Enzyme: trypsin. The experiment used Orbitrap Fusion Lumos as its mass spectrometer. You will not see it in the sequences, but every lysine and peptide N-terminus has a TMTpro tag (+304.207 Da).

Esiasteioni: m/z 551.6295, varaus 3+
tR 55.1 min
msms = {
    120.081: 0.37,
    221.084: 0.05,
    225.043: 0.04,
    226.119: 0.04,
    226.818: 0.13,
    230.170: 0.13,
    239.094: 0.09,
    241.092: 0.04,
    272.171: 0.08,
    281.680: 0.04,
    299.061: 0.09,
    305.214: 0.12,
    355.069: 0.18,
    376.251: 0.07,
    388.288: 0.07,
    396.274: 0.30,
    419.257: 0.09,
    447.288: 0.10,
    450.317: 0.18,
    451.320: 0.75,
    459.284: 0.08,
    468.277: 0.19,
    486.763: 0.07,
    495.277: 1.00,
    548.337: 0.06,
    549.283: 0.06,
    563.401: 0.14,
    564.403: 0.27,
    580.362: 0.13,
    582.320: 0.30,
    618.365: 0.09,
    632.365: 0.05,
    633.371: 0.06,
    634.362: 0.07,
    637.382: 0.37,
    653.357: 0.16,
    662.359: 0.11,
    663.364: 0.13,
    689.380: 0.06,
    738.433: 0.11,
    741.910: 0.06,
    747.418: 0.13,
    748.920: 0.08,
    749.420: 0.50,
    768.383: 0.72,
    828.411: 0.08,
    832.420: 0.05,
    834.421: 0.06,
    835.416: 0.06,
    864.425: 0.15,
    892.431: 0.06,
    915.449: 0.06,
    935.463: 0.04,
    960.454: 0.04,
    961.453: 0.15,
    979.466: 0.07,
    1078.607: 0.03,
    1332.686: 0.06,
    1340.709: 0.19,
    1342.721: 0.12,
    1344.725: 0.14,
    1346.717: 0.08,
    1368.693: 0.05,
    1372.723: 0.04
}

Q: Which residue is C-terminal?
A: K, that is, lysine.

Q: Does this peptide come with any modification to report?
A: Modifications to report: none.

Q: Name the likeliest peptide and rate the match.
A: YNADFTGEK - 0.99

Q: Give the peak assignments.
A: 120.081 [Imm-F] | 281.680 [y2-H2O^2] | 305.214 [intact tag] | 451.320 [y1] | 468.277 [b1] | 580.362 [y2] | 582.320 [b2] | 637.382 [y3] | 653.357 [b3] | 738.433 [y4] | 768.383 [b4] | 915.449 [b5]

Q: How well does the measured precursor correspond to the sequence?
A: From the calculated m/z, 551.6307, an error of -2.2 ppm follows.

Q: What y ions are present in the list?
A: y1, y2, y3 and y4.

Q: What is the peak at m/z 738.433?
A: The m/z 738.433 peak is y4, meaning the last 4 residues (TGEK), charge 1+.